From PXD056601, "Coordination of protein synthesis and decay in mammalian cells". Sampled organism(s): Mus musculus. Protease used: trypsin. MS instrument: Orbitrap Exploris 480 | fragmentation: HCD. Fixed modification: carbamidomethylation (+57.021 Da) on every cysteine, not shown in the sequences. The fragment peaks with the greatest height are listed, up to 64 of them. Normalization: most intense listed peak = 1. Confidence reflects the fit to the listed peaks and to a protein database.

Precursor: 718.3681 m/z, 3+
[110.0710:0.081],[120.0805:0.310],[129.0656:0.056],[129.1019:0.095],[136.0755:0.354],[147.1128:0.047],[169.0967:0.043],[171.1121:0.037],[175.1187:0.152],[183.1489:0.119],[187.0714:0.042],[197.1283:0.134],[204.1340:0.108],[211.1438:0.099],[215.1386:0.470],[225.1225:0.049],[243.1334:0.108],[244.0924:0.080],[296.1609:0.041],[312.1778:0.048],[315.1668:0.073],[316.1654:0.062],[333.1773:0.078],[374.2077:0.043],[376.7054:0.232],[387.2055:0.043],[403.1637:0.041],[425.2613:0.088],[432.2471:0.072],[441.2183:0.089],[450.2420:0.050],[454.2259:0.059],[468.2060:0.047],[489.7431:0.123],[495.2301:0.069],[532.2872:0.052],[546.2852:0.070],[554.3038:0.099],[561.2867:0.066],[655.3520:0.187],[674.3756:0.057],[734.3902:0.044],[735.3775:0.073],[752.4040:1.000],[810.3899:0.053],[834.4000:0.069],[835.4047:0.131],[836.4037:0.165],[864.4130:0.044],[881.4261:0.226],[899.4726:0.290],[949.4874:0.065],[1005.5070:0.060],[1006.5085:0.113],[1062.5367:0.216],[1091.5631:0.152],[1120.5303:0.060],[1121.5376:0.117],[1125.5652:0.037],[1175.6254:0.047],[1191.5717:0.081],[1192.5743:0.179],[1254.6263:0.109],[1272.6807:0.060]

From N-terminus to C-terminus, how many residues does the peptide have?
Its length is 18 residues.

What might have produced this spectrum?
NKDHPAFAPLYFPTELHR (high)

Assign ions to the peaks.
[(110.0710, "H immonium"), (120.0805, "F immonium"), (136.0755, "Y immonium"), (169.0967, "int. PA"), (175.1187, "y1"), (183.1489, "int. PL-28"), (211.1438, "int. PL"), (312.1778, "y2"), (316.1654, "int. PAF"), (374.2077, "int. PLY"), (376.7054, "y6(2+)"), (387.2055, "int. PAFA"), (425.2613, "y3"), (441.2183, "b8(2+)"), (450.2420, "y7(2+)"), (489.7431, "b9(2+)"), (495.2301, "b4"), (546.2852, "b10(2+)"), (554.3038, "y4"), (655.3520, "y5"), (734.3902, "y6-18"), (735.3775, "y6-17"), (752.4040, "y6"), (810.3899, "b7"), (881.4261, "b8"), (899.4726, "y7"), (1062.5367, "y8"), (1091.5631, "b10"), (1175.6254, "y9"), (1254.6263, "b11"), (1272.6807, "y10")]
Apparently also in the isolation window: EIADGLCLEVEGK (2+, m/z 716.85): y1 147.1128, y2 204.1340, b2 243.1334, y3 333.1773, y4 432.2471, y5 561.2867, y6 674.3756, y7 834.4000